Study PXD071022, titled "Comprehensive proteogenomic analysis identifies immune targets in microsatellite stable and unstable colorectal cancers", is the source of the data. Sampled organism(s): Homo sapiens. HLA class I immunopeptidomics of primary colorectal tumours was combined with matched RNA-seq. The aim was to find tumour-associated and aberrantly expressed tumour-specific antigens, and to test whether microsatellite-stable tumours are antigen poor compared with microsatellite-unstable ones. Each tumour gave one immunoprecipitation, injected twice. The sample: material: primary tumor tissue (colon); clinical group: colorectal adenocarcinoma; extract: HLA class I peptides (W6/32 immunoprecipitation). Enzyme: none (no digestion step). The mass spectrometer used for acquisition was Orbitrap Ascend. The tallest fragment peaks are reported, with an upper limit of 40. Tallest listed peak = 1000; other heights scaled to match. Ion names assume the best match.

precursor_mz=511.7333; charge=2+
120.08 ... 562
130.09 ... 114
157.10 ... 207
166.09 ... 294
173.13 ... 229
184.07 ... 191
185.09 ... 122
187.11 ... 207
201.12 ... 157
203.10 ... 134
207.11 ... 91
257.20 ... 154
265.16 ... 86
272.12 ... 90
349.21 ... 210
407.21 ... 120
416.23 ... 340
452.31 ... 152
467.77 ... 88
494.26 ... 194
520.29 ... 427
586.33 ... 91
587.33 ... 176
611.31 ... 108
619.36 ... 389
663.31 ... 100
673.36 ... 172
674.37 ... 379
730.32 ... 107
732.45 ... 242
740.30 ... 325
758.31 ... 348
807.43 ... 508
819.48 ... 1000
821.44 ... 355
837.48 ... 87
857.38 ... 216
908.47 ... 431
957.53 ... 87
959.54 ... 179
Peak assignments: 166.09 (y1 +F); 265.16 (y2 +V); 758.31 (b7); 857.38 (b8 +V); 740.30 (b7-H2O); 730.32 (a7); 120.08 (imm(F))
First choice: FHDGDSVVF (confidence 90%)
Modified residues: none
Elemental formula: C47H63N11O15
Calculated monoisotopic mass: 1021.4505 Da
Error: +1.5 ppm
Bonds covered: 2 of 8
Protein: Acylamino-acid-releasing enzyme (APEH, P13798)
Species: Homo sapiens
Neutral mass: 1021.452 Da
Residues the ladder does not order: F1-V7